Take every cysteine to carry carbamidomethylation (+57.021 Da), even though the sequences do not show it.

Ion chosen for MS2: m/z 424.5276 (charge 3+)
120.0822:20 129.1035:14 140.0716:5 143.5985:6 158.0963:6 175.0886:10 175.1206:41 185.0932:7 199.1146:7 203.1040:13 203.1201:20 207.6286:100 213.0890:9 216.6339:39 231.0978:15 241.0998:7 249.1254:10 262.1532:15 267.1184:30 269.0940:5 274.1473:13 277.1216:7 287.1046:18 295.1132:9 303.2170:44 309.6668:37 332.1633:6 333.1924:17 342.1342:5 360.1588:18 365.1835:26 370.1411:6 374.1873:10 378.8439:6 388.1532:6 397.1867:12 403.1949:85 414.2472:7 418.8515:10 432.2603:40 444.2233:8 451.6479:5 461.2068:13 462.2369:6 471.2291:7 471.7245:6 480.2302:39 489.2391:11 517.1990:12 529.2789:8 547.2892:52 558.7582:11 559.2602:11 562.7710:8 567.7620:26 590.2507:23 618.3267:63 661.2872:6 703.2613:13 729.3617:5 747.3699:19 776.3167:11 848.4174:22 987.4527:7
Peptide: M(+15.99)FETEADEKR
Assignment confidence: very strong, 99%
Elemental formula: C52H82N14O21S
Theoretical neutral mass: 1270.5500 Da
Precursor error: +8.6 ppm
Share of listed intensity explained: 76%
Backbone bonds with an ion: 9 of 9
Protein: Regulator of G-protein signaling 3 (RGS3, P49796)
Location: 680-689
Species: Homo sapiens
Precursor neutral mass: 1270.561 Da
Peak annotations: {"y3-H2O(2+)": 207.63, "p-CH4SO(3+)": 403.19, "y5": 618.33, "y4": 547.29, "y2": 303.22, "y1": 175.12, "y3": 432.26, "y3(2+)": 216.63, "y8-H2O(2+)": 480.23, "y5(2+)": 309.67, "a2": 267.12, "y6-H2O(2+)": 365.18, "b5-CH4SO": 590.25, "y7": 848.42, "imm. F": 120.08, "y6": 747.37, "b3-CH4SO": 360.16, "internal ET": 231.10, "internal ET-CO": 203.10, "y4(2+)": 274.15, "b4-CH4SO": 461.21, "y8(2+)": 489.24, "b7-CH4SO": 776.32, "y6(2+)": 374.19, "internal FE-CO": 249.13, "p-NH3(3+)": 418.85, "b2": 295.11, "internal ET-H2O": 213.09, "y4-H2O": 529.28, "y9(2+)": 562.77, "y3-H2O": 414.25, "internal FE": 277.12, "b6-CH4SO": 661.29, "y1-NH3": 158.10, "y2-NH3(2+)": 143.60, "y6-H2O": 729.36}

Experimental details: Species sampled: Homo sapiens. Digestion of the proteins employed trypsin. Fragmentation: HCD.